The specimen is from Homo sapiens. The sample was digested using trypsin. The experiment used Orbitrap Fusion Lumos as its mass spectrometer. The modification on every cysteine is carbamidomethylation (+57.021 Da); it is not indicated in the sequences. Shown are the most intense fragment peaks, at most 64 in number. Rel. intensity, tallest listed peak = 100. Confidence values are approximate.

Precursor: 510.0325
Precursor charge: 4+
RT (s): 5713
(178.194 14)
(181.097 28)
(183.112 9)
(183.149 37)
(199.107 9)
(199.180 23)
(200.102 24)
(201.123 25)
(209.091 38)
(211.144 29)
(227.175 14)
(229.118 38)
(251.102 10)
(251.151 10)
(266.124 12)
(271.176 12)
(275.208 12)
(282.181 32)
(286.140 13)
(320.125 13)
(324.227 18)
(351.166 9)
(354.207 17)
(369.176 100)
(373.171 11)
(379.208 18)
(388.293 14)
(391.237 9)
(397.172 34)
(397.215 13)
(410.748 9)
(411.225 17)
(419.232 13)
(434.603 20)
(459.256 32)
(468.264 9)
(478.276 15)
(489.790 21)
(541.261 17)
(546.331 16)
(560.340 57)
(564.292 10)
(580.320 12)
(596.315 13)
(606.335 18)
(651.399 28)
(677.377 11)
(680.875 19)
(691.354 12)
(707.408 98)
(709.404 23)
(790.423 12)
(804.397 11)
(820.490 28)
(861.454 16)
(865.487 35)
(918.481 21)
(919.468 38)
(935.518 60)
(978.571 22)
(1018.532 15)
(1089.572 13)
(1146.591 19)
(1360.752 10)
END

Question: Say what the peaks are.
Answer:
275.21	y2+ +KK
388.29	y3+ +L
560.34	y5+ +GD
707.41	y6+ +F
354.21	y6++
820.49	y7+ +I
410.75	y7++
935.52	y8+ +D
468.26	y8++
1360.75	y13+
680.88	y13++
580.32	y17+++
200.10	b3+ +AGA
564.29	b7+
677.38	b8+ +L
459.26	y8-H2O++
861.45	y17-NH3++
266.12	int(GAH)
282.18	int(LPA)
286.14	int(GLD)
320.13	int(FGD)
373.17	int(SGLD)
379.21	int(GAHL)
541.26	int(PASGLD)

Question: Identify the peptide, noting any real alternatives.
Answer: AGAVGAHLPASGLDIFGDLKK [99%]
Probably mixed in: EPPLLLGVLHPNTK (3+, m/z 509.97): y5+ 596.32, y6+ 709.40, y8+ 865.49, y9+ 978.57